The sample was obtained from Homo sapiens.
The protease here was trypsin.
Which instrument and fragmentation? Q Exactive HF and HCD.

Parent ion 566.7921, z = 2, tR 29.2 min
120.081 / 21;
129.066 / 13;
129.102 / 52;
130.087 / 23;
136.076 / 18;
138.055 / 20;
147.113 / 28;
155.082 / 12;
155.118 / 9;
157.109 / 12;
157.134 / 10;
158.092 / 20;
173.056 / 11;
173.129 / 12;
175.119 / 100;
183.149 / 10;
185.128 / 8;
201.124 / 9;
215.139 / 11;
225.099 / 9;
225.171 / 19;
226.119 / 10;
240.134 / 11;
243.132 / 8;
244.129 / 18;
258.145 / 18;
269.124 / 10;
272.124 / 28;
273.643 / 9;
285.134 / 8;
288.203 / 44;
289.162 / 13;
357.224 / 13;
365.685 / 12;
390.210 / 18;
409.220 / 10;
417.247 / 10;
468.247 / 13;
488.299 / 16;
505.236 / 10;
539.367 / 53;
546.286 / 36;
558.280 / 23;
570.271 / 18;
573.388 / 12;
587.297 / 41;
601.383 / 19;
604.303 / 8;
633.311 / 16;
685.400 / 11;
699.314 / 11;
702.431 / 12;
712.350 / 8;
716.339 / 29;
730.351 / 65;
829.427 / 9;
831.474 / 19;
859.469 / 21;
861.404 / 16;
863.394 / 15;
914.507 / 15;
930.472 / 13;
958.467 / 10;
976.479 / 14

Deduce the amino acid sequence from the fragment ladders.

Charge 2+ and m/z 566.7921 put the neutral mass of the precursor at 1131.570 Da.

y-ion ladder, read starting at the C-terminus, from H2O plus a proton (19.018):
y1 175.119: +156.101 = R
y3 417.247: +242.128 = a gap consistent with E + L/I, or K + N
y4 546.286: +129.039 = E
y(n) 863.394: +317.108 = a gap consistent with M + W
y(n) 976.479: +113.085 = L/I
Step from the final y ion to the whole peptide (MH+): 156.10 = R

b ladder, starting at 1.007 for a proton, read from the N-terminus:
b(n) 587.297: +586.290 = unidentified residues
b(n) 716.339: +129.042 = E
b(n) 829.427: +113.088 = L/I
b(n) 958.467: +129.040 = E
From the last b ion to the whole peptide (MH+ - H2O): 156.10 = R

These steps get as far as RL<317.108>ELER, leaving the gaps open. I and L are not distinguished.

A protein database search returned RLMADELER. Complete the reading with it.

317.108: MAD, 317.105 by calculation
The whole peptide comes to 1131.571 Da, against 1131.570 measured.

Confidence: 99%
Peak labels: 175.119 [y1], 417.247 [y3], 546.286 [y4], 863.394 [y7], 976.479 [y8], 587.297 [b5], 716.339 [b6], 829.427 [b7], 958.467 [b8], 157.109 [y1-H2O], 158.092 [y1-NH3], 570.271 [b5-NH3], 699.314 [b6-NH3], 930.472 [a8], 558.280 [parent-NH3++]